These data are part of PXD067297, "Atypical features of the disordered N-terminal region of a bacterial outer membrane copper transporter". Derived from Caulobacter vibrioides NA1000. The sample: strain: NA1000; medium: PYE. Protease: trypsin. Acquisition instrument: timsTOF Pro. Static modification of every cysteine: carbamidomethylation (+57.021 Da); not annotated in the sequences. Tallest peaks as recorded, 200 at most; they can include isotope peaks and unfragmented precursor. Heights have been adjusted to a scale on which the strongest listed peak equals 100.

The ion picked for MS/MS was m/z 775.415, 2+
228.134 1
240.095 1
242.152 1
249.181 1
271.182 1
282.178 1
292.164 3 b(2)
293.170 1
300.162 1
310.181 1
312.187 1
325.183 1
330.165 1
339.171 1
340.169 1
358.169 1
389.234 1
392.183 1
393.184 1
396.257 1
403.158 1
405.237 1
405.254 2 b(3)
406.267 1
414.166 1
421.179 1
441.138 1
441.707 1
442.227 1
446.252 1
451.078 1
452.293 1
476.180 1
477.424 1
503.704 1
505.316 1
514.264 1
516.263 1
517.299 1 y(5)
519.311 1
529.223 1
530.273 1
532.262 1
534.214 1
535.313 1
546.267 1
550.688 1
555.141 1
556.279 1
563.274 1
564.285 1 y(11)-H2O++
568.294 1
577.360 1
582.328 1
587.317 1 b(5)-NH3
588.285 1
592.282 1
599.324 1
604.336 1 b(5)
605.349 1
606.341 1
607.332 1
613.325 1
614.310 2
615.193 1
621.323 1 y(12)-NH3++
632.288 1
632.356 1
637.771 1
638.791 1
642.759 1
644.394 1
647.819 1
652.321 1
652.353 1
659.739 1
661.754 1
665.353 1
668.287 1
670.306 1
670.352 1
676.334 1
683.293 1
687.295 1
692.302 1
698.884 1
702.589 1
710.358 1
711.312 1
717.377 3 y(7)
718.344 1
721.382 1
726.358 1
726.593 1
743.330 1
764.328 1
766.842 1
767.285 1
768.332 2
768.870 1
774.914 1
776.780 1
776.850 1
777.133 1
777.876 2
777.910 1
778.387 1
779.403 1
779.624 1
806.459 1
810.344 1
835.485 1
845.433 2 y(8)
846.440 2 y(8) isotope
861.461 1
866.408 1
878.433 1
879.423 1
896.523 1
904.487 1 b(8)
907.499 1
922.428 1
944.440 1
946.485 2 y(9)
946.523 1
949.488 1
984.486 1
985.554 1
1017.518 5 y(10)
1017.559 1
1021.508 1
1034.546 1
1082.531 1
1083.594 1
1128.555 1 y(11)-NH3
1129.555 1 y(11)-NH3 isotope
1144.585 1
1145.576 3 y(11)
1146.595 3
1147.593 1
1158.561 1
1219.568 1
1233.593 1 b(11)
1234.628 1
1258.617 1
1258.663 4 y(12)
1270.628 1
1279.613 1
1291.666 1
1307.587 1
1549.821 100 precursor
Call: YKIQATQAEAEGLK
Reliability: confident
Cleavages seen: 9 of 13
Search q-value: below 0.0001
Protein: CBS domain containing protein (CCNA_02709, A0A0H3CBA0)
Position in protein: 124-137
Species: Caulobacter vibrioides